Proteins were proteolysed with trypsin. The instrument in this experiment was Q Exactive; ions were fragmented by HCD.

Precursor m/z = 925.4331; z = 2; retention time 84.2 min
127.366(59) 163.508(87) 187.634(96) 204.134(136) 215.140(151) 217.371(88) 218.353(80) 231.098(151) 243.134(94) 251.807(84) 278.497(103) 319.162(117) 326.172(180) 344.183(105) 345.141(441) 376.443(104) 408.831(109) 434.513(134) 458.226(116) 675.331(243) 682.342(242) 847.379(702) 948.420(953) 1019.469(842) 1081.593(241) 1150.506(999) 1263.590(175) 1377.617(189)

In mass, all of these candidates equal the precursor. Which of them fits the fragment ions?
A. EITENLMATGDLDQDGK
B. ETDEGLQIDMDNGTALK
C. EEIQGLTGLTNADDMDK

EITENLMATGDLDQDGK, option A. For the b and y ions, the match counts are 10 for A, 1 for B and 0 for C.

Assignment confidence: 99%
Marked peaks: y2 204.134 | a2 215.140 | int TE 231.098 | b2 243.134 | y3 319.162 | b3-H2O 326.172 | b3 344.183 | int TEN 345.141 | int ITEN 458.226 | y6 675.331 | b6-H2O 682.342 | y8 847.379 | y9 948.420 | y10 1019.469 | y11 1150.506 | y12 1263.590